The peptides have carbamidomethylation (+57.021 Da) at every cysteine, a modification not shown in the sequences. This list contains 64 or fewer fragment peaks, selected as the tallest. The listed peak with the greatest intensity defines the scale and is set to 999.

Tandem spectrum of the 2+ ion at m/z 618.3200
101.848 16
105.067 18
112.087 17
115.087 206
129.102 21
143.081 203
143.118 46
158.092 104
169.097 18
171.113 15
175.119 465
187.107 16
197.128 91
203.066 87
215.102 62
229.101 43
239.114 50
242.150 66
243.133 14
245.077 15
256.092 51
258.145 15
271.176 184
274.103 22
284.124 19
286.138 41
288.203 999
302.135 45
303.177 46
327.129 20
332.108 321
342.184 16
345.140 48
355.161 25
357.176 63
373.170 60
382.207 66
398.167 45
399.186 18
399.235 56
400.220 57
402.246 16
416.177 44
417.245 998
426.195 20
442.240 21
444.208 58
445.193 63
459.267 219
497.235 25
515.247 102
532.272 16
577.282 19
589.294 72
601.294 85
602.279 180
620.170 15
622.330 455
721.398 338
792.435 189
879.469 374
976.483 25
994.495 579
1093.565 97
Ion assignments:
175.12  y1+
303.18  y2+
402.25  y3+
459.27  y4+
622.33  y5+
721.40  y6+
792.44  y7+
879.47  y8+
994.50  y9+
1093.57  y10+
143.08  b2+
242.15  b3+
357.18  b4+
444.21  b5+
515.25  b6+
158.09  y1-NH3+
442.24  y4-NH3+
976.48  y9-H2O+
426.20  b5-H2O+
497.24  b6-H2O+
115.09  a2+
143.12  int AV-CO
171.11  int AV
187.11  int VD-CO
203.07  int DS
215.10  int VD
256.09  int DSA-H2O
258.15  int SAV
274.10  int DSA
284.12  int VDS-H2O
286.14  int AVD
302.14  int VDS
373.17  int AVDS
112.09  Imm-R-NH3
Rank 1: AAVDSAVYGVQR (prob. 99%)
PTMs: none | Chemical formula: C53H86N16O18 | Matched intensity: 53% | Bonds covered: 10 of 11 | Protein match: Complement C5 (C5, P01031) | Residues: 603-614 | Measured neutral mass: 1234.625 Da

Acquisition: Sampled organism(s): Homo sapiens. Conditions of this sample: extract: depleted plasma, basic reversed-phase peptide fraction; fraction: 4. These are HCD spectra.